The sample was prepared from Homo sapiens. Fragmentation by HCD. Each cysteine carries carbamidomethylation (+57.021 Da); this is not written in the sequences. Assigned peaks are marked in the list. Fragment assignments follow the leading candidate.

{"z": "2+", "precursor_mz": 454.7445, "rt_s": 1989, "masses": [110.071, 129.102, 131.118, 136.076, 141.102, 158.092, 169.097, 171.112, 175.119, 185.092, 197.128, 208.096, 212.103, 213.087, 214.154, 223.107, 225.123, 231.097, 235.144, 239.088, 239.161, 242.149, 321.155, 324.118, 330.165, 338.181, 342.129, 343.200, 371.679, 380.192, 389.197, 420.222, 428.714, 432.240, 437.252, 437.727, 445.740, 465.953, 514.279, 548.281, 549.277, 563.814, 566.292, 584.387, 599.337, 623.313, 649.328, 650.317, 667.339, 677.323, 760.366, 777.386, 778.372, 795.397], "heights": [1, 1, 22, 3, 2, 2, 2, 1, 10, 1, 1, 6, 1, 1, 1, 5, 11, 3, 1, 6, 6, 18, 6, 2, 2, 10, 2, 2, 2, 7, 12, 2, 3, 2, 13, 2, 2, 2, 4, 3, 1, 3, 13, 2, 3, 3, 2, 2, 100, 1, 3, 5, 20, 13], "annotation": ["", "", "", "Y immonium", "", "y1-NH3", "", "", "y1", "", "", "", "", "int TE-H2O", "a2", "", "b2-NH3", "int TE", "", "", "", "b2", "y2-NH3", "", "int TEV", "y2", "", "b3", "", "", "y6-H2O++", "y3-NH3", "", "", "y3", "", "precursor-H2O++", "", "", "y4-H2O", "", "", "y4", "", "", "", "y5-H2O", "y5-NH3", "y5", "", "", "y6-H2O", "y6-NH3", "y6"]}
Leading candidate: LQTEVYR
Estimated probability: 0.99
Elemental formula: C40H65N11O13 | Theoretical neutral mass: 907.4763 Da | Matched intensity: 72% | Residues whose order the peaks leave open: none